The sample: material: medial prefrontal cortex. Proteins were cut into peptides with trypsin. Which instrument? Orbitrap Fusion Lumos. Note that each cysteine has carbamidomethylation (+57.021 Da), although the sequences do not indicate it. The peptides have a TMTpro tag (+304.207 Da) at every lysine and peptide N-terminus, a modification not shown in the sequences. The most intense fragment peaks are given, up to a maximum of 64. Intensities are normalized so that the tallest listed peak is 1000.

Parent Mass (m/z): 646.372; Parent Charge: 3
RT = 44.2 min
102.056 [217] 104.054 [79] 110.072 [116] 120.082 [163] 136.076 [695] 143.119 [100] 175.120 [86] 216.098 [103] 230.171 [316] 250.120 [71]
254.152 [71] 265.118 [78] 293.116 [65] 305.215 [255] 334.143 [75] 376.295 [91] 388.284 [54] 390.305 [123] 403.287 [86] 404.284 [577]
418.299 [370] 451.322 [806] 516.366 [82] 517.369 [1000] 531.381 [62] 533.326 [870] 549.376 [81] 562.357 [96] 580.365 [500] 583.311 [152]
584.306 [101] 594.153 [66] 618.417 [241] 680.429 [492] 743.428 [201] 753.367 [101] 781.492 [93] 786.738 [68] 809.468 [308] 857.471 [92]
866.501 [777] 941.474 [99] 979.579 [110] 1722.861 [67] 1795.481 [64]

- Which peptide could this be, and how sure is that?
  VIYEGLTNYEK, 99%

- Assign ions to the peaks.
  imm. E 102.06, imm. Y 136.08, int(TN) 216.10, int(YE-CO) 265.12, int(YE) 293.12, cleaved tag 305.22, b1 404.28, y1 451.32, b2 517.37, y2-H2O 562.36, y2 580.37, b3 680.43, y3 743.43, b4 809.47, y4 857.47, b5 866.50, b6 979.58

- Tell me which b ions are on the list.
  b1, b2, b3, b4, b5 and b6.

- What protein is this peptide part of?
  Transformation/transcription domain-associated protein (Trrap, Q80YV3), residues 947 to 957.

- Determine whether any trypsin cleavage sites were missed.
  No, none.

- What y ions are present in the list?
  y1, y2, y3 and y4.